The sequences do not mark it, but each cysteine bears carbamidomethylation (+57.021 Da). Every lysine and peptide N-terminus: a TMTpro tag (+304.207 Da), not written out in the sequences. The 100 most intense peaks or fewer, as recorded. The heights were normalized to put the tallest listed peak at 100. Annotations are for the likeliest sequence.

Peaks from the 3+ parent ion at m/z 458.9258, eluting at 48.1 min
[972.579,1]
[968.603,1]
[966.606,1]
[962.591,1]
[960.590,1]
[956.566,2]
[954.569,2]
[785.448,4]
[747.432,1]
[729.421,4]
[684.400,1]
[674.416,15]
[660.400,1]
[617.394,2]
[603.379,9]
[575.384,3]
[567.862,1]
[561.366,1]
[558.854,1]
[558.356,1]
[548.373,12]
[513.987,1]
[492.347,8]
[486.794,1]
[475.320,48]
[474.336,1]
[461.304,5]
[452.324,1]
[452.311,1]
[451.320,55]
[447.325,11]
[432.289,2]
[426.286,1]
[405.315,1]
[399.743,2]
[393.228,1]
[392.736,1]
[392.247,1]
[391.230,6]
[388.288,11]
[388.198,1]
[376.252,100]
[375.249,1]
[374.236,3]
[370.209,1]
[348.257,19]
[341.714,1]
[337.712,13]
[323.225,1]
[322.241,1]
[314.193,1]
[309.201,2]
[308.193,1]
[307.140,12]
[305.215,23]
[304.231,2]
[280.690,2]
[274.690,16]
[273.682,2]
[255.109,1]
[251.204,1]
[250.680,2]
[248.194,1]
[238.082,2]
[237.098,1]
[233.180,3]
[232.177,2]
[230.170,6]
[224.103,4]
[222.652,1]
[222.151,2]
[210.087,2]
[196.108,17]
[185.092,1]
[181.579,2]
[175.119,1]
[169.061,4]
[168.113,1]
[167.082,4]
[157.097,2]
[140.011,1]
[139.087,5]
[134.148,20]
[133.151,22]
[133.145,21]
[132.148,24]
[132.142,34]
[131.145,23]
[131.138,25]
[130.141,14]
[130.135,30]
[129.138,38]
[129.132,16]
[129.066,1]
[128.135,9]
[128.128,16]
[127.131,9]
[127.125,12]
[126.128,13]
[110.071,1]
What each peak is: reporter at 126.128, reporter at 127.125, reporter at 127.131, reporter at 128.128, reporter at 128.135, reporter at 129.132, reporter at 129.138, reporter at 130.135, reporter at 130.141, reporter at 131.138, reporter at 131.145, reporter at 132.142, reporter at 132.148, reporter at 133.145, reporter at 133.151, reporter at 134.148, y2²⁺ at 274.690, tag ion at 305.215, y3-H3PO4²⁺ at 309.201, y4-H3PO4²⁺ at 337.712, a1 at 348.257, b1 at 376.252, a2 at 447.325, y1 at 451.320, y1+i at 452.324, b2 at 475.320, y2 at 548.373, a3 at 575.384, b3 at 603.379, y3-H3PO4 at 617.394, b4 at 660.400, y4-H3PO4 at 674.416, b5-H3PO4 at 729.421
Best hit: AVQGS[Phospho]PK [0.99]
Elemental formula: C45[13C]14H102N11[15N]4O19P; Calculated mass: 1373.7565 Da; Precursor mass error: -0.7 ppm; Matched intensity: 81%; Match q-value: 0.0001; Protein match: Homeobox protein ARX (ARX, Q96QS3); Residues: 63-69; Neutral mass: 1373.756 Da; Residues the ladder does not order: none

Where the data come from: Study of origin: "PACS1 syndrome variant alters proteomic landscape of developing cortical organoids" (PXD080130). This sample is of Homo sapiens origin. Sample details: material: cortical organoids. Digest: trypsin. The peptide ions were fragmented by HCD; the mass spectrometer was Orbitrap Fusion Lumos.